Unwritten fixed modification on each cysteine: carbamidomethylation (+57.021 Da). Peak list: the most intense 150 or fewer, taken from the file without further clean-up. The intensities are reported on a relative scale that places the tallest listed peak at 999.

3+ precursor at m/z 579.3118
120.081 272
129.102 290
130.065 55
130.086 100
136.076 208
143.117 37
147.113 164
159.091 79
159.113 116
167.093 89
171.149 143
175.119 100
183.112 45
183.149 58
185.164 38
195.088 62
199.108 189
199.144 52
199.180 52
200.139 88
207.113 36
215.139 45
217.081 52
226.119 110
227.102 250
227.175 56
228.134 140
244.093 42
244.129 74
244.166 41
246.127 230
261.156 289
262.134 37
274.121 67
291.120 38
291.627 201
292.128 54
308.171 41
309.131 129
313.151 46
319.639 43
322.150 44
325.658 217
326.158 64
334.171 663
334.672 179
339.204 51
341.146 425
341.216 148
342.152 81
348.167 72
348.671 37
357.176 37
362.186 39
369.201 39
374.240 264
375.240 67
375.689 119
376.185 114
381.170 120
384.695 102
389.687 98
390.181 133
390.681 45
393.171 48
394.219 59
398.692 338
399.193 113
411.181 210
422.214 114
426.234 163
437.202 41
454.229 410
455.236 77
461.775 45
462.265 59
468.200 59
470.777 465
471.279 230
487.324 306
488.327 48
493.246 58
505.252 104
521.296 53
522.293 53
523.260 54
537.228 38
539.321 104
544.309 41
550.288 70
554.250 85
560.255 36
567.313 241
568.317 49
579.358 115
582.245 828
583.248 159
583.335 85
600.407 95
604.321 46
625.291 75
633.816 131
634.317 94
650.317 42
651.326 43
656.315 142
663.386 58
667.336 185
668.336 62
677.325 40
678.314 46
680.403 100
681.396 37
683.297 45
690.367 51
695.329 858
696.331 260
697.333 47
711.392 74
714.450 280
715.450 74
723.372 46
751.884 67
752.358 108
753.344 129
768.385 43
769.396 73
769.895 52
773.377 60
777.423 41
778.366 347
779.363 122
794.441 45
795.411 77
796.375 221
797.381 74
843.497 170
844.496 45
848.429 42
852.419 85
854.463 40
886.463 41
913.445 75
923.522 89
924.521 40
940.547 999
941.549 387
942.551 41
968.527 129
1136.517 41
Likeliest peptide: [+43.0058]-MVHGNITPENIILNK
Estimated confidence: 0.70
Alternative assignments: n/a
Observed mass: 1734.914 Da
Peak assignments:
129.102: y1-H2O
130.086: y1-NH3
147.113: y1
167.093: internal HG-CO
195.088: internal HG
199.108: internal TP
199.180: internal II-CO
200.139: internal NI-CO
215.139: internal IT
227.102: internal PE
227.175: internal II
228.134: internal NI
244.093: internal EN
244.129: y2-NH3
244.166: y4^2+
246.127: a2
261.156: y2
274.121: b2
291.627: b5^2+
292.128: b5^2+ isotope
309.131: internal HGN
341.146: internal PEN
341.216: internal NII
342.152: internal PEN isotope
348.167: b6^2+
348.671: b6^2+ isotope
357.176: internal ENI
374.240: y3
375.240: y3 isotope
389.687: b7-H2O^2+
390.181: b7-NH3^2+
390.681: b7-NH3^2+ isotope
393.171: b3-H2O
398.692: b7^2+
399.193: b7^2+ isotope
411.181: b3
422.214: internal HGNI
426.234: internal NITP
454.229: internal PENI
455.236: internal PENI isotope
461.775: y8-H2O^2+
462.265: y8-NH3^2+
468.200: b4
470.777: y8^2+
471.279: y8^2+ isotope
487.324: y4
488.327: y4 isotope
521.296: y9^2+
554.250: a5
567.313: internal PENII
568.317: internal PENII isotope
582.245: b5
583.248: b5 isotope
600.407: y5
667.336: a6
668.336: a6 isotope
677.325: b6-H2O
695.329: b6
696.331: b6 isotope
697.333: b6 2nd isotope
714.450: y6
715.450: y6 isotope
768.385: a7
778.366: b7-H2O
779.363: b7-H2O isotope
795.411: b14^2+
796.375: b7
797.381: b7 isotope
843.497: y7
844.496: y7 isotope
923.522: y8-NH3
924.521: y8-NH3 isotope
940.547: y8
941.549: y8 isotope
942.551: y8 2nd isotope
1136.517: b10

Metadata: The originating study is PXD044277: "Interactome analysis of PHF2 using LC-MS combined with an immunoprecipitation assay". Source organism: Homo sapiens. Conditions of this sample: strain: HepG2; material: cells; genotype: overexpression of Flag/SBP-tagged PHF2; extract: anti-Flag affinity pull-down; treatment: bait: Flag/SBP-PHF2. Protein cleavage by trypsin. These are HCD spectra acquired on Q Exactive.